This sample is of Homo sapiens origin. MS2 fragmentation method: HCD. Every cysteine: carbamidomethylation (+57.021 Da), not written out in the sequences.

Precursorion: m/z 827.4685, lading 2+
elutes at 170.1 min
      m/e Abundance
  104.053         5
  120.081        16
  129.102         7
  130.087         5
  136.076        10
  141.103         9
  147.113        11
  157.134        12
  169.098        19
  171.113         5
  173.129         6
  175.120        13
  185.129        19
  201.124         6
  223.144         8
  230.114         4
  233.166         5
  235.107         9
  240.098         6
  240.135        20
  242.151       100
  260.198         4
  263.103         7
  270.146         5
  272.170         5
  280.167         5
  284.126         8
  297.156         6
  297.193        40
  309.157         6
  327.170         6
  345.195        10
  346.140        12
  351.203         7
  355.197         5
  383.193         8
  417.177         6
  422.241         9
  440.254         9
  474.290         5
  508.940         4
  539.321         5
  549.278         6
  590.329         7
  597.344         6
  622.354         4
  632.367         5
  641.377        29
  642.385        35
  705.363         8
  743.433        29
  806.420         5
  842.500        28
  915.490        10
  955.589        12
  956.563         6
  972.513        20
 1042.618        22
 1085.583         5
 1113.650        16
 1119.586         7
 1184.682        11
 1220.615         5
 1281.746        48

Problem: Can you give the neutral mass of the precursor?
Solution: 1652.922 Da; that is (m/z − 1.00728) times 2.

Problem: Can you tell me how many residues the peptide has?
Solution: It has 17 residues.

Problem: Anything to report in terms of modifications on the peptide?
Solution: No modification to report.

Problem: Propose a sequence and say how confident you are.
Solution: IAGMPAASLVTPADVIK (0.99)

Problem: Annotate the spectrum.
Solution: 104.053 imm(M), 129.102 y1-H2O, 130.087 y1-NH3, 141.103 int PA-CO, 147.113 y1, 157.134 a2, 169.098 int PA, 173.129 int SL-CO, 185.129 b2, 201.124 int SL, 230.114 int AAS, 240.135 int PAA, 242.151 b3, 260.198 y2, 270.146 int TPA, 284.126 int PAD, 327.170 int PAAS, 383.193 int PADV, 440.254 int PAASL, 474.290 y4, 539.321 int PAASLV, 632.367 y13-H2O^2, 641.377 y13^2, 642.385 y6, 743.433 y7, 842.500 y8, 955.589 y9, 1042.618 y10, 1113.650 y11, 1184.682 y12, 1281.746 y13

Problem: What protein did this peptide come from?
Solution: Electrogenic aspartate/glutamate antiporter SLC25A13, mitochondrial (SLC25A13, Q9UJS0), residues 529 to 545.

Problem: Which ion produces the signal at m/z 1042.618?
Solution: What appears at m/z 1042.618 is y10, namely the last 10 residues (SLVTPADVIK), charge 1+.

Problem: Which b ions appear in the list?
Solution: b2 and b3.